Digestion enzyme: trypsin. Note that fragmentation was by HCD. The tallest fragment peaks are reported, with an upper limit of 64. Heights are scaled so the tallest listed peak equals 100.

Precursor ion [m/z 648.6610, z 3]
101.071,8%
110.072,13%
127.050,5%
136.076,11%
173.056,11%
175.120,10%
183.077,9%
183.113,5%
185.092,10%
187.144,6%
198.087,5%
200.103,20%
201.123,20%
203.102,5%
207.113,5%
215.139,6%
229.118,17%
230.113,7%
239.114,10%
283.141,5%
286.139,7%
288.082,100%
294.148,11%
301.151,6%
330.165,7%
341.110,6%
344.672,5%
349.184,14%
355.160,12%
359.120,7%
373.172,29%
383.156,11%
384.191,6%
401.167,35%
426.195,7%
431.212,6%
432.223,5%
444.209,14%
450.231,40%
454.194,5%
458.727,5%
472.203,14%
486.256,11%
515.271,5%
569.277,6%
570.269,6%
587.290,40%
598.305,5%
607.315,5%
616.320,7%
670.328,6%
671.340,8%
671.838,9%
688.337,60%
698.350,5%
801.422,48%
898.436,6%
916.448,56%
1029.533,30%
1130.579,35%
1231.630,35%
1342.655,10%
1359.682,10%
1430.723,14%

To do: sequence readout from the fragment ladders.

The neutral mass calculated from the precursor m/z 648.6610 and charge 3+ is 1942.961 Da.

Beginning at water plus a proton (19.018), read the y ions from the C-terminus:
y1 175.120: +156.102 = R
y3 349.184: +174.064 = a gap consistent with S + S
y4 450.231: +101.047 = T
y5 587.290: +137.059 = H
y6 688.337: +101.047 = T
y7 801.422: +113.085 = L/I
y8 916.448: +115.026 = D
y9 1029.533: +113.085 = L/I
y10 1130.579: +101.046 = T
y11 1231.630: +101.051 = T
y12 1359.682: +128.052 = Q
y13 1430.723: +71.041 = A
Last y ion to MH+: 513.25 = an unresolved gap

The b series is read from the N-terminus and starts from a proton (1.007):
b2 229.118: +228.111 = possibly D + L/I, or E + V, or M + P
b3 286.139: +57.021 = G
b4 401.167: +115.028 = D

Joining the ladders at b 401.167 and y 1430.723: 113.09 = L/I

These steps get as far as (228.111 Da)GDLAQTTLDLTHT(174.064 Da)R, leaving the gaps open. L is written for L/I.

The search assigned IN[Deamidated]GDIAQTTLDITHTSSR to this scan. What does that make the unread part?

IN[Deamidated] weighs 228.111, for the gap of 228.111.
SS weighs 174.064, for the gap of 174.064.
Total: 1942.960 Da calculated, 1942.961 Da from the precursor.

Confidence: secure, 99%
Ion assignments: 101.071 = Q immonium; 110.072 = H immonium; 173.056 = N[Deamidated]G internal; 175.120 = y1; 185.092 = TT-H2O internal; 187.144 = TL-CO internal; 200.103 = AQ internal; 201.123 = a2; 203.102 = TT internal; 215.139 = TL internal; 229.118 = b2; 230.113 = QT internal; 239.114 = TH internal; 283.141 = AQT-H2O internal; 286.139 = b3; 288.082 = N[Deamidated]GD internal; 294.148 = y5²⁺; 301.151 = AQT internal; 330.165 = TLD internal; 344.672 = y6²⁺; 349.184 = y3; 373.172 = a4; 383.156 = b4-H2O; 401.167 = b4; 431.212 = TTLD internal; 432.223 = y4-H2O; 450.231 = y4; 458.727 = y8²⁺; 515.271 = y9²⁺; 569.277 = y5-H2O; 570.269 = y5-NH3; 587.290 = y5; 607.315 = y11-H2O²⁺; 616.320 = y11²⁺; 670.328 = y6-H2O; 671.340 = y12-H2O²⁺; 671.838 = y12-NH3²⁺; 688.337 = y6; 801.422 = y7; 898.436 = y8-H2O; 916.448 = y8; 1029.533 = y9; 1130.579 = y10; 1231.630 = y11; 1342.655 = y12-NH3; 1359.682 = y12; 1430.723 = y13